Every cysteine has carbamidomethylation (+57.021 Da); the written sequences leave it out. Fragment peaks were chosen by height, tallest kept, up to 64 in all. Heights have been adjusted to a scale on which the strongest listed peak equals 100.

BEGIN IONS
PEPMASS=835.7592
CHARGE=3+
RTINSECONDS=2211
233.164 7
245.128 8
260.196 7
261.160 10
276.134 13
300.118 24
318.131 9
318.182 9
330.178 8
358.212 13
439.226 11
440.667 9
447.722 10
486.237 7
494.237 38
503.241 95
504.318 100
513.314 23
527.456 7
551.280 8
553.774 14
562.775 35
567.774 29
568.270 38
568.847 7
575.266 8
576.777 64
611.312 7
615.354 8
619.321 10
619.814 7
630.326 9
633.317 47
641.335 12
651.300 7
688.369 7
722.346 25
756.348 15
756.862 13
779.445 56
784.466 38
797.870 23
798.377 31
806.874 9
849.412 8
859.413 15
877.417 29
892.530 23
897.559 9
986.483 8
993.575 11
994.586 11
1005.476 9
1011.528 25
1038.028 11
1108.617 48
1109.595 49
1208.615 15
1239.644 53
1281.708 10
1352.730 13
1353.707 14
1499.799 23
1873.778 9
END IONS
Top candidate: ESTIHTAHQFLMDTIFQPFLK at M+1, 90%
Modified residues: none; Formula: C116H174N28O32S; Bond coverage: 11 of 20; Stretches of unproven order: E1-T3, I4-H5, T6-H8, M12-D13, F16-Q17, P18-F19, L20-K21
Peak labels:
260.196: y2
504.318: y4
779.445: y6
892.530: y7
993.575: y8
1239.644: y10
1352.730: y11
1499.799: y12
318.131: b3
568.270: b5
877.417: b8
1005.476: b9
503.241: b9 2+
576.777: b10 2+
633.317: b11 2+
756.348: b13 2+
806.874: b14 2+
615.354: y5-NH3
300.118: b3-H2O
722.346: b7-H2O
859.413: b8-H2O
494.237: b9-H2O 2+
567.774: b10-H2O 2+
797.870: b14-H2O 2+
233.164: FL-CO internal
245.128: PF internal
261.160: FL internal
276.134: QF internal
358.212: PFL internal
439.226: STIH internal
798.377: b14-H2O 2+ 13C
994.586: y8 13C

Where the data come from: The sample under study is from Homo sapiens. Frag. method: HCD.